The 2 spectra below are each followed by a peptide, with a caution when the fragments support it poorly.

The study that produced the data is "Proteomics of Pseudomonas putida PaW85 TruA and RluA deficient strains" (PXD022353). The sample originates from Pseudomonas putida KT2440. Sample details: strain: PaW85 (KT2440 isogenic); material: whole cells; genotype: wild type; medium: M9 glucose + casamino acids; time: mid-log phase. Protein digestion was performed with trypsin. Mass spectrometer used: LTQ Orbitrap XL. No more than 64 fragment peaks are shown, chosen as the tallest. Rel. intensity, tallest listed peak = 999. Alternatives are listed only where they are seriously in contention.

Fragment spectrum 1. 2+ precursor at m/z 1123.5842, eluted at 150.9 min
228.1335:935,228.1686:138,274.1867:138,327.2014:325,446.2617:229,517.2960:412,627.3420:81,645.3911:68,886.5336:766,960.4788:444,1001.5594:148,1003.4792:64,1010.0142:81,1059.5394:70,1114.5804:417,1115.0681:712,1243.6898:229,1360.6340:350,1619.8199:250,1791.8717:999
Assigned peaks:
  446.2617 y4
  517.2960 y5 +A
  645.3911 y6 +K
  886.5336 y9 +AGL
  1001.5594 y10 +D
  1243.6898 y12 +EI
  1619.8199 y15 +FND
  1791.8717 y17 +GD
  960.4788 y18²⁺ +K
  1010.0142 y19²⁺ +V
  228.1335 b2 +IN
  327.2014 b3 +V
  627.3420 b6 +KGD
  1003.4792 b9 +FND
  1360.6340 b12 +EID
  1114.5804 p-H2O²⁺
  1115.0681 p-NH3²⁺
  228.1686 int VK
Best hit: INVKGDFNDEIDAGLKAGIEK
Certainty: possible
Other contenders: INVKGDFNDEIDAGIKAGIEK - possible
Leucine and isoleucine cannot be told apart here.

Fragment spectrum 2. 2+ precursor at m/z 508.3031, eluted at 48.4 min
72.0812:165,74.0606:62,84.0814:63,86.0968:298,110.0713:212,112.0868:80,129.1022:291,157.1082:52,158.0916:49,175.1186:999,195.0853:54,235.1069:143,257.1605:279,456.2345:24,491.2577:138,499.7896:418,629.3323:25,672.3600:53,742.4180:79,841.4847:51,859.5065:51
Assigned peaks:
  175.1186 y1 +R
  629.3323 b6
  742.4180 b7 +I
  841.4847 b8 +V
  157.1082 y1-H2O
  158.0916 y1-NH3
  257.1605 y2-NH3
  499.7896 p-NH3²⁺
  72.0812 immonium V
  74.0606 immonium T
  86.0968 immonium L/I
  112.0868 immonium R-NH3
Best hit: RSTVANIVR
Certainty: confident
Theoretical neutral mass: 1014.5934 Da
Mass error: -1.8 ppm
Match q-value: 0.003
Protein's organism: Pseudomonas putida
Residues whose order the peaks leave open: R1-N6